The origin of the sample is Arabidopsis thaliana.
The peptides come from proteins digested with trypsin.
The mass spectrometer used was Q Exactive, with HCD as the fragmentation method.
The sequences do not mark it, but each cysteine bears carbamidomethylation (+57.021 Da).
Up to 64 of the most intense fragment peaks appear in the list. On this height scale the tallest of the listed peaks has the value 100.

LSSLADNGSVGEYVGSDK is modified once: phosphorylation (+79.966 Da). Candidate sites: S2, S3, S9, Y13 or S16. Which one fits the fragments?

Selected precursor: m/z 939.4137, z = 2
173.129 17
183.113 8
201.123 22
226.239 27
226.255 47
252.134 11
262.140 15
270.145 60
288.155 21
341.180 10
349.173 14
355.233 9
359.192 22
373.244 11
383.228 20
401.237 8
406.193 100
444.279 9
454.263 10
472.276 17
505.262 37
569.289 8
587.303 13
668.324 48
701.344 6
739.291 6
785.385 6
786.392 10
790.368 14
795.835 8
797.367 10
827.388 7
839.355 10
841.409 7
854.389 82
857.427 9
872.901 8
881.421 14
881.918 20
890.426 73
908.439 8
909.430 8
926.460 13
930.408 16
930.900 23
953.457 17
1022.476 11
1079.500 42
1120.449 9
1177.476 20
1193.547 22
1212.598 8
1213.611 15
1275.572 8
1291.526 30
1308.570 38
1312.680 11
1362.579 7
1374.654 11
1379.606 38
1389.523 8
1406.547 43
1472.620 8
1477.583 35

A fit to y6 at 668.324, y8 at 854.389 and y9 at 953.457 is obtained with S9 and not with Y13. Supporting ion data: y12 at 1291.526, y13 at 1406.547 and y14 at 1477.583. Fit: S9, not S3. When tested against y12 at 1291.526, y13 at 1406.547 and y14 at 1477.583, the placement at S9 holds and the placement at S2 does not. The modification is assigned to S9: LSSLADNGS[Phospho]VGEYVGSDK.

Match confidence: 0.99
Labelled peaks: y2 +DK at 262.140; y3 +S at 349.173; y4 +G at 406.193; y5 +V at 505.262; y6 +Y at 668.324; y7 +E at 797.367; y8 +G at 854.389; y9 +V at 953.457; y10 +S[Phospho] at 1120.449; y11 +G at 1177.476; y12 +N at 1291.526; y13 +D at 1406.547; y14 +A at 1477.583; y14^2 at 739.291; y15^2 +L at 795.835; y16^2 +S at 839.355; b2 +LS at 201.123; b3 +S at 288.155; b4 +L at 401.237; b5 +A at 472.276; b6 +D at 587.303; b7 +N at 701.344; b14 at 1472.620; y10-H3PO4 at 1022.476; y11-H3PO4 at 1079.500; y12-H3PO4 at 1193.547; y13-H3PO4 at 1308.570; y13-NH3 at 1389.523; y14-H3PO4 at 1379.606; y16-H3PO4^2 at 790.368; b2-H2O at 183.113; b3-H2O at 270.145; b4-H2O at 383.228; b5-H2O at 454.263; b6-H2O at 569.289; b9-H3PO4 at 827.388; b10-H3PO4 at 926.460; b14-H3PO4 at 1374.654; a2 at 173.129; a4 at 373.244; a5 at 444.279; precursor-H3PO4^2 at 890.426; precursor-H2O^2 at 930.408; precursor-NH3^2 at 930.900; int(SSLA) at 359.192